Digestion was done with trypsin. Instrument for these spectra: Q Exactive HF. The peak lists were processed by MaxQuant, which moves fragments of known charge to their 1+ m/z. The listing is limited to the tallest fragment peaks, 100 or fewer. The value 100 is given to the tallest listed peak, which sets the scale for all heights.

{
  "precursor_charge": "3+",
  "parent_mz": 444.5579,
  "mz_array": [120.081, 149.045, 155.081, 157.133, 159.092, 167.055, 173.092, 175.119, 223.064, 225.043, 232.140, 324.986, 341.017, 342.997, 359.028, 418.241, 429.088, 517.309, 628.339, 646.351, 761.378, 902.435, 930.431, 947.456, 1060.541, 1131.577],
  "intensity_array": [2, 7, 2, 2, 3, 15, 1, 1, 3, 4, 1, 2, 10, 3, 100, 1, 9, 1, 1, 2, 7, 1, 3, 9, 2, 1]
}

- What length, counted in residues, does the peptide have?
  It has 11 residues.

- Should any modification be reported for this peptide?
  No, none to report.

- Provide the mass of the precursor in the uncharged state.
  1330.652 Da [(m/z − 1.00728) × 3].

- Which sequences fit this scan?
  {"EAALWDEVKDR": 0.99}

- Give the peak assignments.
  159.092: imm. W, 173.092: a2, 175.119: y1, 418.241: y3, 517.309: y4, 628.339: y5-H2O, 646.351: y5, 761.378: y6, 930.431: y7-NH3, 947.456: y7, 1060.541: y8, 1131.577: y9

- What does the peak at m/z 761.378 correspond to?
  m/z 761.378 is assigned as y6, that is, the last 6 residues (DEVKDR), charge 1+.